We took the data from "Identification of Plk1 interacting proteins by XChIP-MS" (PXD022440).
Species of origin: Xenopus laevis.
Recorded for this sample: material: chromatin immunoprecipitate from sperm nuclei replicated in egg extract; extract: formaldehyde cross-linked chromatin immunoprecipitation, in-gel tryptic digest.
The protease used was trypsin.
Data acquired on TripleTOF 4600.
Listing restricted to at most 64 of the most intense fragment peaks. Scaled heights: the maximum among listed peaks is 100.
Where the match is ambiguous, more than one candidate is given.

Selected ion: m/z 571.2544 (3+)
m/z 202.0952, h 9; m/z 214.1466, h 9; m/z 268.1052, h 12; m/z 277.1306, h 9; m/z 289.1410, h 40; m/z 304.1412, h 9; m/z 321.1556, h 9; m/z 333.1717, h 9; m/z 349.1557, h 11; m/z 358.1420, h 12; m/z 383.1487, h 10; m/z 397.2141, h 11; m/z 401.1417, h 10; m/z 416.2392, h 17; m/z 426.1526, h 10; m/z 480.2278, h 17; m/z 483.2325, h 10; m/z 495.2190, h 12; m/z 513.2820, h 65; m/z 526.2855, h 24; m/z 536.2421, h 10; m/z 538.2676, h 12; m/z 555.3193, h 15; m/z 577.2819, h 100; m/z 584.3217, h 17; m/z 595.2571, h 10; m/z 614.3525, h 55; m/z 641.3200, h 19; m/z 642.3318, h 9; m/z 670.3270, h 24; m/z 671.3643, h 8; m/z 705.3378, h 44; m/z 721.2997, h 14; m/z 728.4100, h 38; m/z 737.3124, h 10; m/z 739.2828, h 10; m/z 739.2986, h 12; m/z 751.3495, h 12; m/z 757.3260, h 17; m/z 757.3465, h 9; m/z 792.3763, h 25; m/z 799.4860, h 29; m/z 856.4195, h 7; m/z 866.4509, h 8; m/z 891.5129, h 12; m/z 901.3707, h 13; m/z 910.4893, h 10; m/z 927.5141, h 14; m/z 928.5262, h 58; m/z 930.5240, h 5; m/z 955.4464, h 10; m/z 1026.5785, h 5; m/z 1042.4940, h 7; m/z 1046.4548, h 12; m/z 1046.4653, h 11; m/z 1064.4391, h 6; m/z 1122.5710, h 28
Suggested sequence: SGGFSSFSYSGAPM[Oxidation]ASR
Certainty: very strong, 99%
Mods: oxidation on M14
Monoisotopic mass: 1710.7308 Da
Error: +6.2 ppm
Matched intensity: 36%
Bond coverage: 8 of 16
Neutral mass: 1710.741 Da
Residues the ladder does not order: S1-F4, F7-S8, M14-R17
Peak identities:
m/z 202.0952, h 9, ann unassigned; m/z 214.1466, h 9, ann unassigned; m/z 268.1052, h 12, ann unassigned; m/z 277.1306, h 9, ann unassigned; m/z 289.1410, h 40, ann y5^2; m/z 304.1412, h 9, ann unassigned; m/z 321.1556, h 9, ann unassigned; m/z 333.1717, h 9, ann unassigned; m/z 349.1557, h 11, ann b4; m/z 358.1420, h 12, ann unassigned; m/z 383.1487, h 10, ann unassigned; m/z 397.2141, h 11, ann unassigned; m/z 401.1417, h 10, ann unassigned; m/z 416.2392, h 17, ann unassigned; m/z 426.1526, h 10, ann unassigned; m/z 480.2278, h 17, ann y4; m/z 483.2325, h 10, ann unassigned; m/z 495.2190, h 12, ann unassigned; m/z 513.2820, h 65, ann y5-CH4SO; m/z 526.2855, h 24, ann unassigned; m/z 536.2421, h 10, ann unassigned; m/z 538.2676, h 12, ann unassigned; m/z 555.3193, h 15, ann unassigned; m/z 577.2819, h 100, ann y5; m/z 584.3217, h 17, ann y6-CH4SO; m/z 595.2571, h 10, ann y11^2; m/z 614.3525, h 55, ann unassigned; m/z 641.3200, h 19, ann unassigned; m/z 642.3318, h 9, ann unassigned; m/z 670.3270, h 24, ann unassigned; m/z 671.3643, h 8, ann unassigned; m/z 705.3378, h 44, ann y7; m/z 721.2997, h 14, ann unassigned; m/z 728.4100, h 38, ann unassigned; m/z 737.3124, h 10, ann unassigned; m/z 739.2828, h 10, ann unassigned; m/z 739.2986, h 12, ann b8-H2O; m/z 751.3495, h 12, ann unassigned; m/z 757.3260, h 17, ann b8; m/z 757.3465, h 9, ann unassigned; m/z 792.3763, h 25, ann y8; m/z 799.4860, h 29, ann unassigned; m/z 856.4195, h 7, ann unassigned; m/z 866.4509, h 8, ann unassigned; m/z 891.5129, h 12, ann unassigned; m/z 901.3707, h 13, ann unassigned; m/z 910.4893, h 10, ann unassigned; m/z 927.5141, h 14, ann unassigned; m/z 928.5262, h 58, ann unassigned; m/z 930.5240, h 5, ann unassigned; m/z 955.4464, h 10, ann y9; m/z 1026.5785, h 5, ann unassigned; m/z 1042.4940, h 7, ann unassigned; m/z 1046.4548, h 12, ann unassigned; m/z 1046.4653, h 11, ann unassigned; m/z 1064.4391, h 6, ann b11; m/z 1122.5710, h 28, ann unassigned